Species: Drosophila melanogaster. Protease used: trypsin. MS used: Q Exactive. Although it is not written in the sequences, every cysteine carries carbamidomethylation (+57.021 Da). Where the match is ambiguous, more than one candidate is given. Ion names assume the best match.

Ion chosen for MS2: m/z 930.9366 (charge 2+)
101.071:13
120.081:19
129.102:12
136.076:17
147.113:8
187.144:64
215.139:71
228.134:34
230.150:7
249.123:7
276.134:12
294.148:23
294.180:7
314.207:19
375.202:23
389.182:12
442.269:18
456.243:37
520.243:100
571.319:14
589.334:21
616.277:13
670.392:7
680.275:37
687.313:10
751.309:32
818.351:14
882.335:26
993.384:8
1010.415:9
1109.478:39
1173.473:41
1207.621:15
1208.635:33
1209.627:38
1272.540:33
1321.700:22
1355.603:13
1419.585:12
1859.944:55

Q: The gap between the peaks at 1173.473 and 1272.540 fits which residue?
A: The distance between the peaks is 99.067, which fits the residue mass of valine (V), 99.068.

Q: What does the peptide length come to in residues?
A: 15 amino acid residues.

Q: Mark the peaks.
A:
147.113: y1 +K
294.148: y2 +M(ox)
520.243: y4 +PE
680.275: y5 +C
751.309: y6 +A
1010.415: y8 +QM
1173.473: y9 +Y
1272.540: y10 +V
215.139: b2 +TL
314.207: b3 +V
442.269: b4 +Q
589.334: b5 +F
129.102: y1-18
230.150: y2-64
456.243: y4-64
616.277: y5-64
687.313: y6-64
818.351: y7-64
993.384: y8-17
1109.478: y9-64
1355.603: y11-64
571.319: b5-18
670.392: b6-18
187.144: a2
228.134: int VQ
276.134: int QF
375.202: int VQF
101.071: immonium Q
120.081: immonium F
136.076: immonium Y

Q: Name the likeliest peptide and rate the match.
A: TLVQFVYQMACPEM(ox)K (0.99)

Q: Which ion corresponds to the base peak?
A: At m/z 520.243: y4, corresponding to the last 4 residues (PEMK), charge 1+.

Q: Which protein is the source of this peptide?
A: Cytosol aminopeptidase (S-Lap7, Q500X4), residues 513 to 527.